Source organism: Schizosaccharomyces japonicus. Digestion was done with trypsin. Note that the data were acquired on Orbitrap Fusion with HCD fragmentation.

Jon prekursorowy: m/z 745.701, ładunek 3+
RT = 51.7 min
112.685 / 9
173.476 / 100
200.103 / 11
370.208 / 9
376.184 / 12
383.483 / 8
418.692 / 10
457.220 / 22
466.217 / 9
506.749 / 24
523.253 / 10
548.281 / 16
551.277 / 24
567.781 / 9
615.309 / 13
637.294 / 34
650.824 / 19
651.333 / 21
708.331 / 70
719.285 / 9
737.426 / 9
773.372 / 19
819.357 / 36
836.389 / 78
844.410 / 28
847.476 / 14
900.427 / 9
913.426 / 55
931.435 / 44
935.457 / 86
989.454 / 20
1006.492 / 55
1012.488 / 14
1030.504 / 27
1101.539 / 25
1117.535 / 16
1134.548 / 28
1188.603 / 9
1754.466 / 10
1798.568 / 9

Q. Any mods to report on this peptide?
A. No, nothing to report.

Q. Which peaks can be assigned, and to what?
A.
376.18	y3 +NDK
523.25	y4 +F
637.29	y5 +N
708.33	y6 +A
836.39	y7 +Q
418.69	y7^2+
935.46	y8 +V
1006.49	y9 +A
1134.55	y10 +Q
567.78	y10^2+
773.37	b7
844.41	b8 +A
931.44	b9 +S
466.22	b9^2+
1030.50	b10 +V
1101.54	b11 +A
551.28	b11^2+
615.31	b12^2+ +Q
650.82	b13^2+ +A
819.36	y7-NH3
989.45	y9-NH3
1117.54	y10-NH3
913.43	b9-H2O
457.22	b9-H2O^2+
1012.49	b10-H2O
506.75	b10-H2O^2+
200.10	int. AQ
370.21	int. VAQA

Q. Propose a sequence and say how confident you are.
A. AEDKSELASVAQAVQANFNDK
Confidence: confident, 99%

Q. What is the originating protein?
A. 60S ribosomal protein L8 (rpl8, B6JVX1), residues 206 to 226.

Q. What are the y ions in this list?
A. y3, y4, y5, y6, y7, y8, y9 and y10.